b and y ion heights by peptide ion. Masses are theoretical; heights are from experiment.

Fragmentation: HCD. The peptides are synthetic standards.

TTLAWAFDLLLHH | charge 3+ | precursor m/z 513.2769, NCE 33
156.077	100	y1
203.103	79	b2
203.614	2	y3²⁺
260.156	7	y4²⁺
293.136	65	y2
316.187	6	b3
316.698	8	y5²⁺
374.211	3	y6²⁺
387.224	11	b4
406.220	40	y3
447.745	8	y7²⁺
483.264	7	y8²⁺
519.304	31	y4
573.303	3	b5
576.303	12	y9²⁺
611.822	6	y10²⁺
632.388	19	y5
644.340	5	b6
668.364	2	y11²⁺
747.415	29	y6
894.483	33	y7
906.436	1	b8
965.520	33	y8
1151.600	6	y9
1222.637	2	y10

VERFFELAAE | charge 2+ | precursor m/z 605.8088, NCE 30
148.060	100	y1
219.098	93	y2
229.118	17	b2
290.135	7	y3
385.219	6	b3
403.219	3	y4
404.703	10	b6²⁺
461.245	18	b7²⁺
496.764	8	b8²⁺
532.288	5	b4
556.275	3	y9²⁺
679.356	8	b5
808.399	71	b6
921.483	63	b7
992.520	100	b8
1063.557	36	b9

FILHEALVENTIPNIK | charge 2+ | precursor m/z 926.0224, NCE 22
147.113	5	y1
260.197	2	y2
261.160	5	b2
374.240	2	y3
471.293	100	y4
511.303	12	b4
584.377	7	y5
640.345	14	b5
685.424	2	y6
711.382	12	b6
739.404	31	y13²⁺
795.946	19	y14²⁺
799.467	10	y7
824.466	17	b7
852.970	12	b15²⁺
923.535	19	b8
928.510	19	y8
1027.578	14	y9
1052.578	7	b9
1140.662	12	y10
1211.699	14	y11
1267.668	5	b11
1340.742	10	y12
1380.752	36	b12
1477.801	5	y13

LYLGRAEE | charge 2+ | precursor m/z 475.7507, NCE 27
148.060	3	y1
277.155	26	b2
337.677	3	y6²⁺
390.239	1	b3
419.209	2	y7²⁺
561.263	29	y5
674.347	100	y6
803.441	2	b7
837.410	21	y7

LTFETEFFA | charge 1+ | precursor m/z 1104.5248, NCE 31
215.139	48	b2
237.123	45	y2
362.207	32	b3
384.192	12	y3
491.250	100	b4
592.298	42	b5
721.340	74	b6
868.409	32	b7

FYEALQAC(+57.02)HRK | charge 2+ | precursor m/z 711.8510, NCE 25
492.264	50	y8²⁺
556.785	100	y9²⁺
638.798	100	b10²⁺
671.341	100	y5
799.399	100	y6
912.483	50	y7

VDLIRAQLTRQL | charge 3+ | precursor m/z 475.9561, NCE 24
215.103	22	b2
328.187	3	b3
398.737	1	b7²⁺
493.299	12	y8²⁺
517.309	4	y4
549.841	30	y9²⁺
606.383	100	y10²⁺
630.393	3	y5
663.896	97	y11²⁺

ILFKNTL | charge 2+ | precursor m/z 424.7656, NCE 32
132.102	18	y1
227.175	36	b2
233.150	7	y2
347.193	17	y3
368.224	2	y6²⁺
475.287	65	y4
616.382	4	b5
622.356	100	y5
717.429	15	b6
735.440	38	y6

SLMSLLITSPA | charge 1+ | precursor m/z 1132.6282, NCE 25
187.108	8	y2
532.280	32	b5
645.364	100	b6
758.448	55	b7
859.496	23	b8
946.528	18	b9

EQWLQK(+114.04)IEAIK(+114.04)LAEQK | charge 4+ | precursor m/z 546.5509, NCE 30
147.113	31	y1
258.108	29	b2
275.171	28	y2
404.214	25	y3
415.740	32	y6²⁺
444.188	12	b3
472.282	24	y7²⁺
475.251	86	y4
500.291	13	y11³⁺
507.801	21	y8²⁺
557.272	9	b4
572.322	15	y9²⁺
580.672	8	y13³⁺
588.335	100	y5
628.864	17	y10²⁺
637.011	7	b14³⁺
642.698	9	y14³⁺
749.933	19	y11²⁺
813.962	8	y12²⁺
830.473	41	y6
870.504	8	y13²⁺
927.468	5	b6
943.557	13	y7
1014.594	12	y8
1143.637	5	y9

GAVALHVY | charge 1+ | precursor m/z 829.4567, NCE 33
228.134	24	b3
281.150	6	y2
299.171	42	b4
412.255	26	b5
418.208	63	y3
531.293	15	y4
549.314	100	b6
602.330	7	y5
648.383	59	b7
701.398	2	y6

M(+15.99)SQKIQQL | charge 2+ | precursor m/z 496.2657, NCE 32
132.102	83	y1
235.075	38	b2
260.160	47	y2
302.660	7	b5²⁺
363.133	58	b3
366.689	24	b6²⁺
388.219	10	y3
491.228	31	b4
604.312	72	b5
629.398	42	y5
732.371	100	b6
757.457	21	y6
844.489	31	y7
860.429	12	b7

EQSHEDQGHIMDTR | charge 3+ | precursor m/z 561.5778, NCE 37
175.119	10	y1
258.108	4	b2
276.167	100	y2
306.125	2	b5²⁺
386.692	4	y6²⁺
391.194	5	y3
522.234	27	y4
524.708	4	b9²⁺
601.267	4	y10²⁺
611.242	2	b5
635.318	31	y5
669.796	4	y11²⁺
704.283	2	b12²⁺
713.312	3	y12²⁺
726.269	3	b6
772.377	4	y6
829.398	7	y7
911.349	4	b8
957.457	3	y8
1072.484	5	y9
1201.527	3	y10